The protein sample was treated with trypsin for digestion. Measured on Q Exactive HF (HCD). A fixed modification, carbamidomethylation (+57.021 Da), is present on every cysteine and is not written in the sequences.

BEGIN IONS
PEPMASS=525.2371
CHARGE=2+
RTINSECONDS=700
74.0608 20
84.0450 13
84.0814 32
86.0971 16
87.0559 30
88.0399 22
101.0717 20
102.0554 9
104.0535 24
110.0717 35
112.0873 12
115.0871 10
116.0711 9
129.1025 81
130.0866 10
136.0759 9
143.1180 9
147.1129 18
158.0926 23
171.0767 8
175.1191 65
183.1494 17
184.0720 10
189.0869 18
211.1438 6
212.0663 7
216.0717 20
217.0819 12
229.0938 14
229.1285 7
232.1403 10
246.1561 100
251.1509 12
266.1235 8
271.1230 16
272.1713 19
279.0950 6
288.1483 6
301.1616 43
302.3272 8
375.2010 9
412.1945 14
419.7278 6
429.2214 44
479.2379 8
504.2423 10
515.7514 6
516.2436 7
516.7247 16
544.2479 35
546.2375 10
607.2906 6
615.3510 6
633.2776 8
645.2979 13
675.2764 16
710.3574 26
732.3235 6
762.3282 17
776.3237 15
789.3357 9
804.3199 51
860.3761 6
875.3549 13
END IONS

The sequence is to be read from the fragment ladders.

Precursor neutral mass is 1048.460 Da (m/z 525.2371, charge state 2+).

The y ladder begins at 19.018 (water plus a proton) and is read from the C-terminus:
y1 175.1191: +156.1013 = R
y2 246.1561: +71.0370 = A
y3 375.2010: +129.0449 = E
y4 504.2423: +129.0413 = E
y5 633.2776: +129.0353 = E
y6 762.3282: +129.0506 = E
Gap from the last y ion to MH+: 287.14 = maybe M + R, or T + W; order not shown

Reading the b ions from the N-terminus, with a proton (1.007) as the start:
b2 288.1483: +287.1410 = maybe M + R, or T + W; order not shown
b4 546.2375: +258.0892 = maybe E + E
b5 675.2764: +129.0389 = E
b6 804.3199: +129.0435 = E
b7 875.3549: +71.0350 = A
Difference between MH+ less water and the last b ion: 156.10 = R

Reading, N- to C-terminus: [gap 287.1410]EEEEAR (unresolved stretches are given as masses).

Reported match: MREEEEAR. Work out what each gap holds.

287.1410: MR, 287.142 by calculation
Total: 1048.461 Da calculated, 1048.460 Da from the precursor.

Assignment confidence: very strong, 99%
Peak annotations:
mz,ion
175.1191,y1
246.1561,y2
375.2010,y3
504.2423,y4
633.2776,y5
762.3282,y6
288.1483,b2
546.2375,b4
675.2764,b5
804.3199,b6
875.3549,b7
158.0926,y1-17
229.1285,y2-17
271.1230,b2-17
776.3237,a6
516.7247,precursor-17^2+
84.0450,imm E-18
102.0554,imm E
104.0535,imm M
112.0873,imm R-17